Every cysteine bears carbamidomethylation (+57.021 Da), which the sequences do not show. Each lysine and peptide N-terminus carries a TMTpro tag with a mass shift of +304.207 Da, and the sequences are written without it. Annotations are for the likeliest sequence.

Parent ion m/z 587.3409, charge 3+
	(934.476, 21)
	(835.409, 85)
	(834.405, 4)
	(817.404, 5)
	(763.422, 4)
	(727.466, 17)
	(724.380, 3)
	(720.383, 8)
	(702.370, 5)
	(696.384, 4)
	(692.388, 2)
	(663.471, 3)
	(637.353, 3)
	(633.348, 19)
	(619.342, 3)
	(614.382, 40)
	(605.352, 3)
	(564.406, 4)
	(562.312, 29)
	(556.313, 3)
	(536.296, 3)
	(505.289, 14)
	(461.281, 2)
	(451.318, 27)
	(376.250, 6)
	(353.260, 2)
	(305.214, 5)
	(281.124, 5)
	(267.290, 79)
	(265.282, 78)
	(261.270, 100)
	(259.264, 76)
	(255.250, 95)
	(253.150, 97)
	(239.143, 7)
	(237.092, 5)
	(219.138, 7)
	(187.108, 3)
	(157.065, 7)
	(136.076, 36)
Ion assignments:
451.32 y1
614.38 y2
727.47 y3
376.25 b1
505.29 b2
562.31 b3
633.35 b4
720.38 b5
835.41 b6
934.48 b7
702.37 b5-H2O
817.40 b6-H2O
605.35 a4
692.39 a5
136.08 immonium Y
305.21 cleaved tag
Shortlist:
1) AEGASDVVLYK: 99%
PTMs: only the fixed ones
Chemical formula: C67[13C]14H132N14[15N]4O24
Monoisotopic mass: 1759.0013 Da
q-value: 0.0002
Organism: Cricetulus griseus
Neutral mass: 1759.001 Da
Order taken from the database: none

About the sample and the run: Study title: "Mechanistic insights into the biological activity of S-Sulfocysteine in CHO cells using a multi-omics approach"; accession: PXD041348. Sample species: Cricetulus griseus. The proteins were cleaved with trypsin. Acquisition instrument: timsTOF Pro.